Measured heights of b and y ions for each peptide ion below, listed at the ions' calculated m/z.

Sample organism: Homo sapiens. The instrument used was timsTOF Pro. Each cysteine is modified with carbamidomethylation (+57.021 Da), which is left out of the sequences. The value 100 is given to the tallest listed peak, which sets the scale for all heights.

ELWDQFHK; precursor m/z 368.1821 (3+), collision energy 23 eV
284.172 (80.22) <y(2)>
337.666 (100.00) <y(5) 2+>
431.240 (44.80) <y(3)>
559.299 (39.58) <y(4)>
674.326 (71.88) <y(5)>
860.405 (52.10) <y(6)>

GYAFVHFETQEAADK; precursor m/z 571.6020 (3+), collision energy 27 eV
333.177 (70.65) <y(3)>
404.214 (57.81) <y(4)>
519.741 (100.00) <y(9) 2+>
533.257 (42.21) <y(5)>
588.270 (72.46) <y(10) 2+>
637.804 (68.80) <y(11) 2+>
661.315 (59.62) <y(6)>
711.338 (75.24) <y(12) 2+>
746.857 (73.39) <y(13) 2+>
762.363 (100.00) <y(7)>
891.405 (31.20) <y(8)>
1038.474 (58.69) <y(9)>
1175.533 (38.53) <y(10)>

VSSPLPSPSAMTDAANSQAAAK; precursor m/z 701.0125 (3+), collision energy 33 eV
360.224 (99.16) <y(4)>
371.193 (91.23) <b(4)>
416.220 (100.00) <y(9) 2+>
484.277 (54.74) <b(5)>
488.283 (60.29) <y(5)>
575.315 (54.74) <y(6)>
581.329 (69.03) <b(6)>
668.361 (68.26) <b(7)>
689.358 (75.36) <y(7)>
717.338 (34.90) <y(15) 2+>
760.395 (74.58) <y(8)>
809.380 (7.14) <y(17) 2+>
831.432 (34.90) <y(9)>
852.446 (33.32) <b(9)>
923.483 (39.68) <b(10)>
946.459 (52.36) <y(10)>
1001.481 (36.49) <y(21) 2+>
1047.506 (45.23) <y(11)>
1155.571 (34.90) <b(12)>
1178.547 (23.81) <y(12)>

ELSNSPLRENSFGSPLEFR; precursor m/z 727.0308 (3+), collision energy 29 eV
322.187 (35.62) <y(2)>
330.166 (29.37) <b(3)>
331.187 (41.87) <y(5) 2+>
451.230 (41.87) <y(3)>
476.748 (66.89) <y(8) 2+>
520.264 (81.88) <y(9) 2+>
531.241 (33.74) <b(5)>
564.314 (35.01) <y(4)>
614.302 (63.13) <b(11) 2+>
661.367 (100.00) <y(5)>
719.857 (38.75) <y(12) 2+>
805.420 (41.26) <y(7)>
808.389 (63.77) <b(15) 2+>
824.926 (63.13) <y(14) 2+>
868.442 (58.74) <y(15) 2+>
952.489 (39.99) <y(8)>
968.979 (79.98) <y(17) 2+>
1039.521 (5.62) <y(9)>
1153.564 (17.50) <y(10)>
1227.596 (27.49) <b(11)>

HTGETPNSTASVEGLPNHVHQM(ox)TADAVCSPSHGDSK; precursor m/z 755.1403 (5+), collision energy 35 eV
272.130 (29.66) <y(5) 2+>
364.172 (26.90) <y(7) 2+>
369.164 (28.27) <b(7) 2+>
425.178 (20.35) <b(4)>
463.204 (37.23) <b(9) 2+>
487.703 (33.11) <y(9) 2+>
498.723 (65.53) <b(10) 2+>
526.226 (100.00) <b(5)>
543.252 (30.00) <y(5)>
572.756 (36.21) <y(11) 2+>
591.773 (30.35) <b(12) 2+>
630.270 (6.90) <y(12) 2+>
630.284 (19.65) <y(6)>
665.788 (43.12) <y(13) 2+>
716.312 (45.17) <y(14) 2+>
727.337 (15.17) <y(7)>
737.321 (23.45) <b(7)>
814.369 (17.59) <y(8)>
824.353 (14.48) <b(8)>
925.401 (16.89) <b(9)>
971.923 (32.42) <y(18) 2+>
974.400 (25.17) <y(9)>
996.438 (33.11) <b(10)>
1040.452 (25.17) <y(19) 2+>
1073.468 (15.17) <y(10)>
1083.470 (13.10) <b(11)>
1144.505 (13.79) <y(11)>
1146.000 (35.52) <y(21) 2+>
1311.581 (3.10) <b(13)>

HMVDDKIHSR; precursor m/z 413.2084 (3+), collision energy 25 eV
242.105 (86.72) <b(4) 2+>
262.151 (71.68) <y(2)>
269.107 (95.56) <b(2)>
363.666 (100.00) <b(6) 2+>
368.175 (54.88) <b(3)>
378.212 (51.32) <y(6) 2+>
399.210 (49.56) <y(3)>
483.202 (60.16) <b(4)>
485.259 (22.12) <y(8) 2+>
512.294 (69.04) <y(4)>
550.779 (45.14) <y(9) 2+>
598.229 (61.96) <b(5)>
640.389 (8.85) <y(5)>
726.324 (76.12) <b(6)>
755.416 (61.08) <y(6)>
870.443 (24.78) <y(7)>

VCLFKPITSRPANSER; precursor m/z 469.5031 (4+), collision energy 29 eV
509.257 (50.34) <y(9) 2+>
565.799 (47.71) <y(10) 2+>
614.326 (100.00) <y(11) 2+>
673.326 (14.38) <y(6)>
678.373 (51.61) <y(12) 2+>
751.907 (32.03) <y(13) 2+>
808.449 (49.68) <y(14) 2+>

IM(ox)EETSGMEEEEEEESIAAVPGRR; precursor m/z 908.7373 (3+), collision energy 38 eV
485.294 (72.95) <y(4)>
519.212 (32.79) <b(4)>
895.354 (28.69) <b(8)>
915.429 (18.85) <y(16) 2+>
1009.460 (45.90) <y(18) 2+>
1052.976 (39.36) <y(19) 2+>
1168.021 (95.90) <y(21) 2+>
1232.543 (100.00) <y(22) 2+>